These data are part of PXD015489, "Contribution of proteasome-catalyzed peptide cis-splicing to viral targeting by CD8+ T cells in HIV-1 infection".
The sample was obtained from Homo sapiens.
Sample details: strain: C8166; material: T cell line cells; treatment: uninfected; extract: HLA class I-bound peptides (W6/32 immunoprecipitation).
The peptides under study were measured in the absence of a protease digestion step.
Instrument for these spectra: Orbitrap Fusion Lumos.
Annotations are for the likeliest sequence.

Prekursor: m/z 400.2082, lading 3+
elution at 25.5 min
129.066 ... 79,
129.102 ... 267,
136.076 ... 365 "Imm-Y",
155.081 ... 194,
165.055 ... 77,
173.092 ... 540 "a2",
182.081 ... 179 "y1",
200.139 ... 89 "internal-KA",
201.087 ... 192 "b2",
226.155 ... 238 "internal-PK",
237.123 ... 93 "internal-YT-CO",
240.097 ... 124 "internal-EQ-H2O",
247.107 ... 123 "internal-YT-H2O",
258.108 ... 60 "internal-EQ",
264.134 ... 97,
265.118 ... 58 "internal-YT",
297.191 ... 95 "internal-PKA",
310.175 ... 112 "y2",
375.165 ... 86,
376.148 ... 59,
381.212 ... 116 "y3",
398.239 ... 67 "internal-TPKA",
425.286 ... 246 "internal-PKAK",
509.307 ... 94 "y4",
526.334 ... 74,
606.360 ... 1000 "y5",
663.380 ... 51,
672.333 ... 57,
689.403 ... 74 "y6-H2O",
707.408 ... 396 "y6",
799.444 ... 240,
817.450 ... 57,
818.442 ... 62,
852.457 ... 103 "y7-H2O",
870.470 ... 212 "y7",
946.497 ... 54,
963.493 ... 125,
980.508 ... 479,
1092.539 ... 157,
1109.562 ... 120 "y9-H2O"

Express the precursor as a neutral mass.
The neutral mass is 1197.603 Da, from (m/z − 1.00728) × 3.

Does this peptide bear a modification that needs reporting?
Nope.

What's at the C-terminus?
Y = tyrosine.

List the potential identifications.
AEQYTPKAKY
Assignment confidence: 99%
Runners-up: none close

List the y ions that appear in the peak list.
y1, y2, y3, y4, y5, y6 and y7.